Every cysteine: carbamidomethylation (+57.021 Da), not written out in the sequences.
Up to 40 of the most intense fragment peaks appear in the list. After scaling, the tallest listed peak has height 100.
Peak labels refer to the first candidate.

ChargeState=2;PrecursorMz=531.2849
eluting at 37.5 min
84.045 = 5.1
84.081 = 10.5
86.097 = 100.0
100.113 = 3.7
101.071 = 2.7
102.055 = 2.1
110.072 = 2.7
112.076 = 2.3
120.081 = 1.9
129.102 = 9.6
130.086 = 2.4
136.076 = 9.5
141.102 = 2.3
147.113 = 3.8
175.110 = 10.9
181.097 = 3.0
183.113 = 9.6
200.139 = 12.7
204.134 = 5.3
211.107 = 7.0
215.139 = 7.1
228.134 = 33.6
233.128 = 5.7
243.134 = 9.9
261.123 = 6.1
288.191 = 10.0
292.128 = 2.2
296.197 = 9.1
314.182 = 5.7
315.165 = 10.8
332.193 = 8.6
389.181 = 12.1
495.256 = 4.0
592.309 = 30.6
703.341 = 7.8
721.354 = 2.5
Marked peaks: 86.097 = imm L/I; 228.134 = b2; 592.309 = y5; 200.139 = a2; 389.181 = int. PYQ; 315.165 = y3-17; 84.081 = imm K-17; 243.134 = int. IE; 129.102 = y1-18; 136.076 = imm Y; 332.193 = y3; 703.341 = y6-18; 215.139 = int. IE-28; 211.107 = b2-17; 261.123 = int. PY; 233.128 = int. PY-28; 314.182 = y3-18; 204.134 = y2; 84.045 = imm E-18; 495.256 = y4; 147.113 = y1; 101.071 = imm Q; 721.354 = y6; 130.086 = y1-17; 292.128 = int. YQ; 102.055 = imm E
Likeliest peptide: INIEPYQGK [99%]
Formula: C48H76N12O15
Theoretical neutral mass: 1060.5553 Da
Error: -0.1 ppm
Intensity explained: 85%
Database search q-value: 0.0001
Source protein: Vacuolar protein sorting-associated protein 26A (VPS26A, Q9FJD0)
Protein positions: 52-60
Species: Arabidopsis thaliana
Precursor neutral mass: 1060.555 Da
Order taken from the database: I1-N2

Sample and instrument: The sample was prepared from Arabidopsis thaliana. Sample conditions: strain: Col-0; material: roots; treatment: naphthyl acetic acid; dose: 5 µM; time: 3 days after treatment (17 days growth); medium: 0.3x Murashige and Skoog, 1% sucrose, liquid; extract: anti-GFP co-immunoprecipitation of crosslinked microsomes. The proteins were cleaved with trypsin. Spectra from Q Exactive.